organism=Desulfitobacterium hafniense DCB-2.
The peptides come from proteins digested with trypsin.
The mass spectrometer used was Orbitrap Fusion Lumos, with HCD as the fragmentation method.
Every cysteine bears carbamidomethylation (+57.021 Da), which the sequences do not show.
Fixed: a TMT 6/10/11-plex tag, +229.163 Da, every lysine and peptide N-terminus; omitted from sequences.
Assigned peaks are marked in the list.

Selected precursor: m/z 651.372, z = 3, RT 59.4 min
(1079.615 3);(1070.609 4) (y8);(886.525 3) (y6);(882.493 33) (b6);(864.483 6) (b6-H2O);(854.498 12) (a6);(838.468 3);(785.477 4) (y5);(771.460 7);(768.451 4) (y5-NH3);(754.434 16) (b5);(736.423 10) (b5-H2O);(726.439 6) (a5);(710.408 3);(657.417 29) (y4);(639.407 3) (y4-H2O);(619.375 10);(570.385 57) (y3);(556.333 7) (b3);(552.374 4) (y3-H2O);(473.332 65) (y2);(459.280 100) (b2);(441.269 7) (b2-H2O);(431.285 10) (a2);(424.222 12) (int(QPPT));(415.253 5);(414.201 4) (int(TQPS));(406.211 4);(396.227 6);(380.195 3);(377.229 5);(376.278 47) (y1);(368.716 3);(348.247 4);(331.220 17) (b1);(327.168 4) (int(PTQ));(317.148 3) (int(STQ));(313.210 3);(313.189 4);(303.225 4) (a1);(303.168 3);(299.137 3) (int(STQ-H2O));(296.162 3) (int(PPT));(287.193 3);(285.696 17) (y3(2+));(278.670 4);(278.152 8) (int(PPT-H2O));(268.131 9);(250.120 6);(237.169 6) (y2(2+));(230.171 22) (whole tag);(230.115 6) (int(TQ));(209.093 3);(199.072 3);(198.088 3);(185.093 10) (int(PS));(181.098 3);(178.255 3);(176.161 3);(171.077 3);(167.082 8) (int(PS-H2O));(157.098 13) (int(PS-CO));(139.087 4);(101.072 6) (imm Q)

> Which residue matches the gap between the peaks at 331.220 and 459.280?
Delta = 128.060; match: glutamine (Q) (residue mass 128.059).

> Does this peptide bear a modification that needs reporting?
Nope.

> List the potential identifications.
1) TQPPTQPSTQSPPK (99%)

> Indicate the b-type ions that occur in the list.
b1, b2, b3, b5 and b6.